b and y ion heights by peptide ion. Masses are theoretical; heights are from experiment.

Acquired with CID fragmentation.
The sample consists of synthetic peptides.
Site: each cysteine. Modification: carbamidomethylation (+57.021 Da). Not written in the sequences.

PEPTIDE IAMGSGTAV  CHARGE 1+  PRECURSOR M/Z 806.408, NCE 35
	pic 689.329 intensité 10000 [b_8]
	pic 622.286 intensité 5884 [y_7]
	pic 618.292 intensité 3137 [b_7]
	pic 491.246 intensité 1960 [y_6]
	pic 434.225 intensité 784 [y_5]
	pic 517.244 intensité 784 [b_6]
	pic 460.222 intensité 588 [b_5]
	pic 693.324 intensité 392 [y_8]

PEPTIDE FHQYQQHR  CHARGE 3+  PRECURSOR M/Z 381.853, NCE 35
	pic 498.742 intensité 10000 [y_7++]
	pic 285.135 intensité 9422 [b_2]
	pic 430.212 intensité 7886 [y_6++]
	pic 440.236 intensité 5384 [y_3]
	pic 413.193 intensité 3846 [b_3]
	pic 312.178 intensité 3460 [y_2]
	pic 366.183 intensité 3460 [y_5++]
	pic 352.661 intensité 2308 [b_5++]
	pic 175.119 intensité 1730 [y_1]
	pic 485.220 intensité 1154 [b_7++]
	pic 576.257 intensité 1154 [b_4]
	pic 288.632 intensité 769 [b_4++]
	pic 568.295 intensité 769 [y_4]
	pic 704.315 intensité 577 [b_5]
	pic 156.593 intensité 385 [y_2++]
	pic 220.622 intensité 385 [y_3++]
	pic 416.690 intensité 385 [b_6++]
	pic 832.374 intensité 192 [b_6]

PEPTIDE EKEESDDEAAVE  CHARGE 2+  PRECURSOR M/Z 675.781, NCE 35
	pic 602.254 intensité 10000 [b_11++]
	pic 1104.433 intensité 6553 [b_10]
	pic 603.262 intensité 5518 [b_5]
	pic 552.720 intensité 5171 [b_10++]
	pic 1203.501 intensité 3103 [b_11]
	pic 247.129 intensité 1724 [y_2]
	pic 1033.396 intensité 1265 [b_9]
	pic 835.332 intensité 1149 [y_8]
	pic 611.260 intensité 1035 [y_11++]
	pic 387.187 intensité 690 [b_3]
	pic 516.230 intensité 690 [b_4]
	pic 517.201 intensité 690 [b_9++]
	pic 718.289 intensité 690 [b_6]
	pic 962.359 intensité 690 [b_8]
	pic 633.273 intensité 575 [y_6]
	pic 833.316 intensité 460 [b_7]
	pic 318.166 intensité 345 [y_3]
	pic 518.246 intensité 345 [y_5]
	pic 258.145 intensité 230 [b_2]
	pic 389.203 intensité 230 [y_4]
	pic 964.374 intensité 230 [y_9]
	pic 1093.417 intensité 230 [y_10]
	pic 481.683 intensité 115 [b_8++]
	pic 748.300 intensité 115 [y_7]